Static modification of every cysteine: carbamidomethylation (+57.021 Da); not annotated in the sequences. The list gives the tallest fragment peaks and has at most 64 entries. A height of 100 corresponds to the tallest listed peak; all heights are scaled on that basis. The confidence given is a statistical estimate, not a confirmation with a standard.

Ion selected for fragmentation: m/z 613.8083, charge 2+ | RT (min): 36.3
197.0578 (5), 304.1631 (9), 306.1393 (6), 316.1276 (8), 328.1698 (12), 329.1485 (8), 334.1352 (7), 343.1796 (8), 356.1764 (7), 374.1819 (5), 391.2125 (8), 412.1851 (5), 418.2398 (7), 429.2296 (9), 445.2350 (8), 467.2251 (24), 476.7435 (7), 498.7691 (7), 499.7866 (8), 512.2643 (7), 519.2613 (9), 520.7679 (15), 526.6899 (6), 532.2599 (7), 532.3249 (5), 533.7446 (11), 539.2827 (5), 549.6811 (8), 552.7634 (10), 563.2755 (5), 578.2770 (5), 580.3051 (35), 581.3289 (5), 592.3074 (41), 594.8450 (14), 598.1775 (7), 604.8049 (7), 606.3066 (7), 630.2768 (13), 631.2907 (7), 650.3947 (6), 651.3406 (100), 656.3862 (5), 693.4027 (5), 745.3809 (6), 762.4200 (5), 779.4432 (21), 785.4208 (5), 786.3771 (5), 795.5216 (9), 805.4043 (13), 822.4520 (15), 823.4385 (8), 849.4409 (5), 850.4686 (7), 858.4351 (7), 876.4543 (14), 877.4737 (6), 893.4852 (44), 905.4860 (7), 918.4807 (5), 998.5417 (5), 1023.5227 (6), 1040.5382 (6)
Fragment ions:
y2 304.1631
y3 467.2251
y4 580.3051
y5 651.3406
y6 822.4520
y7 893.4852
y8 1040.5382
b3 334.1352
y4-NH3 563.2755
y6-NH3 805.4043
y7-NH3 876.4543
y8-NH3 1023.5227
y8-NH3 2+ 512.2643
b3-H2O 316.1276
b6-NH3 630.2768
a3 306.1393
parent-H2O 2+ 604.8049
Possible peptides:
- DAFAK[Carbamyl]AIYER - 0.90
Chemical formula: C55H83N15O17
Calculated mass: 1225.6091 Da
Mass error: -5.8 ppm
Bond coverage: 7 of 9
From protein: Unconventional myosin-Id (MYO1D, Q17R14)
Measured neutral mass: 1225.602 Da
Stretches of unproven order: D1-A2, E9-R10

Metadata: The enzyme used for digestion was trypsin. The measurements were made on maXis.